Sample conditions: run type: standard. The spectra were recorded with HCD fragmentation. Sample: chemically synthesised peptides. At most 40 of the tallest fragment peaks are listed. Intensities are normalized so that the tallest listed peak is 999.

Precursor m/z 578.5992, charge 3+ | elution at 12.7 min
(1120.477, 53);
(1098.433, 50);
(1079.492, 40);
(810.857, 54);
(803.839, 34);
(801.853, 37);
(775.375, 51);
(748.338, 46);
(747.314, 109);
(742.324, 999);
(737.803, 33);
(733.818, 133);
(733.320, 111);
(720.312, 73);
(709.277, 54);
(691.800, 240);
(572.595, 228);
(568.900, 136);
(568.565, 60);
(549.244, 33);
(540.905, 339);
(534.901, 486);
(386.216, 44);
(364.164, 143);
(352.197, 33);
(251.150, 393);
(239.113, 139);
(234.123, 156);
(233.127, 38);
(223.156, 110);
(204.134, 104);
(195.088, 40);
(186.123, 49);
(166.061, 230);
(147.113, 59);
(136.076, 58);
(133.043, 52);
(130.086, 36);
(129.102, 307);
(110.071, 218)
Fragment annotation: y1 147.113, y2 204.134, y3 364.164, y5 549.244, y6 709.277, y9 1098.433, y12++ 691.800, y13++ 742.324, y14++ 810.857, y14+++ 540.905, b2 251.150, b3 352.197, y1-H2O 129.102, y1-NH3 130.086, y2-H2O 186.123, y13-H2O++ 733.320, y13-NH3++ 733.818, y14-H2O++ 801.853, a2 223.156, parent-H2O+++ 572.595, int(HT) 239.113, int(TGAR) 386.216, imm H 110.071, imm C(cam) 133.043, imm Y 136.076
Best candidate: IHTGARPYEC[+57.0215]GQC[+57.0215]GK (99%)
Mods: carbamidomethylation on C10 and carbamidomethylation on C13; Formula: C71H112N24O23S2; Calculated monoisotopic mass: 1732.7774 Da; Precursor mass error: -0.9 ppm; Share of listed intensity explained: 72%; Backbone bonds with an ion: 9 of 14; Measured neutral mass: 1732.776 Da